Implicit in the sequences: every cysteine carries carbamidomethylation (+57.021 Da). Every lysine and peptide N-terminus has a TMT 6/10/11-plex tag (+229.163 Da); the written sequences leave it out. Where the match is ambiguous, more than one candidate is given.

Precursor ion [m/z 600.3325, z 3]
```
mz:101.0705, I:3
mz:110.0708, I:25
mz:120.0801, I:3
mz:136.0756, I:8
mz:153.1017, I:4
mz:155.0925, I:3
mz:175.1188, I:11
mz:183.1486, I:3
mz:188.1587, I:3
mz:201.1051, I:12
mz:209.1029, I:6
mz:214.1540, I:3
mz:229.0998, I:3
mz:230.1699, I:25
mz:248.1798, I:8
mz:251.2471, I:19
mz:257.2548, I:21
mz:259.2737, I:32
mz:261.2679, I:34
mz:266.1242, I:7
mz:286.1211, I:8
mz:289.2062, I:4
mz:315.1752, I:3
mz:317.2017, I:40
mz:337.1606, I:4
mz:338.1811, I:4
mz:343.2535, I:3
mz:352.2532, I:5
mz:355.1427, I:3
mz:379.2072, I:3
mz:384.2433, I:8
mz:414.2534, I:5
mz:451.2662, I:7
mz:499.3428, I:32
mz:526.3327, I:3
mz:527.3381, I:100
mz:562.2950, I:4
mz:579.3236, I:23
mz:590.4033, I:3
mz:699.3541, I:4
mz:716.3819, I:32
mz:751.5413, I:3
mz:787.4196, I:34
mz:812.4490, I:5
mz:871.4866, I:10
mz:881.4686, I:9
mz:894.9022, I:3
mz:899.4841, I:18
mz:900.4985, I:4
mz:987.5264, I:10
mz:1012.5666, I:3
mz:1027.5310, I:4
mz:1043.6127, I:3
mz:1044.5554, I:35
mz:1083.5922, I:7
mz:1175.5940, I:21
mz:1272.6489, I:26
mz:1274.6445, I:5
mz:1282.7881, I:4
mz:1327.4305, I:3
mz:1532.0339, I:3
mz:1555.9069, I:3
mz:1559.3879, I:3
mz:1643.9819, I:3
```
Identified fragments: 175.12 (y1 +R), 338.18 (y2 +Y), 451.27 (y3 +I), 579.32 (y4 +Q), 716.38 (y5 +H), 787.42 (y6 +A), 900.50 (y7 +L), 987.53 (y8 +S), 1044.56 (y9 +G), 1175.59 (y10 +M), 1272.65 (y11 +P), 317.20 (b1 +S), 414.25 (b2 +P), 527.34 (b3 +I), 812.45 (b6 +PMG), 899.48 (b7 +S), 1012.57 (b8 +L), 562.30 (y4-NH3), 699.35 (y5-NH3), 1027.53 (y9-NH3), 881.47 (b7-H2O), 289.21 (a1), 499.34 (a3), 871.49 (a7), 201.11 (PM-CO internal), 209.10 (AH internal), 229.10 (PM internal), 266.12 (HQ internal), 286.12 (PMG internal), 337.16 (AHQ internal), 379.21 (HQI internal), 101.07 (Q immonium), 110.07 (H immonium), 136.08 (Y immonium), 230.17 (cleaved tag)
Shortlist: {"SPIPMGSLAHQIYR": 0.99}
Modifications: only the fixed ones; Precursor error: -0.3 ppm; Matched intensity: 74%; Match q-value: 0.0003; Protein: 3-hydroxyisobutyrate dehydrogenase (MGAL_10B085375, A0A8B6EHW7); Protein positions: 302-315; Measured neutral mass: 1797.976 Da; Residues the ladder does not order: none

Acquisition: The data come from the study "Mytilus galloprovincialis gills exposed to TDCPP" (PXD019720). Source organism: Mytilus galloprovincialis. Sample details: run type: fraction series; material: gills; mixed conditions: control, solvent control (acetone) and TDCPP 10 µg/L at 7 and 28 days; extract: high pH reversed-phase peptide fraction; fraction: fraction 8. Protein digestion was performed with trypsin. MS/MS acquired on LTQ Orbitrap Elite.